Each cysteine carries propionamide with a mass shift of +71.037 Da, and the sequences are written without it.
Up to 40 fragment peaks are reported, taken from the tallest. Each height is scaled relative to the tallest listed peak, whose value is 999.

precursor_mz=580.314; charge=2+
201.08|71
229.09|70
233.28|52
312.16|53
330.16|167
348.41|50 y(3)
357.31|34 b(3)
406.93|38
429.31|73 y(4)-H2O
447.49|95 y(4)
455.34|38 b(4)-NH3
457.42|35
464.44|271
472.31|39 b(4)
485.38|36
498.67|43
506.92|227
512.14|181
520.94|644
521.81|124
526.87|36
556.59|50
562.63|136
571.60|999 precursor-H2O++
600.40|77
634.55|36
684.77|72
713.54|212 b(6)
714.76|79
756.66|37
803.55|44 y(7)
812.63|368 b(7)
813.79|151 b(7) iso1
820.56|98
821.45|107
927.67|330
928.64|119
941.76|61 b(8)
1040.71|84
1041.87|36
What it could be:
1) QLDDLKVELS [probable, 90%]
PTMs: none
Calculated monoisotopic mass: 1158.6132 Da
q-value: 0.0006
Source protein: Large ribosomal subunit protein uL29 (RPL35, P42766)
Position in protein: 20-29
Protein's organism: Homo sapiens
Specificity: one end was not made by the enzyme
Residues the ladder does not order: Q1-D3, L5-K6, L9-S10

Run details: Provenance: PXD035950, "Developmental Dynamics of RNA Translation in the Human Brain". organism=Homo sapiens. The sample: material: neurons. Proteins were digested with trypsin. Which instrument and fragmentation? LTQ Orbitrap Velos and CID. The fragment scans are low resolution (about ±0.5 m/z).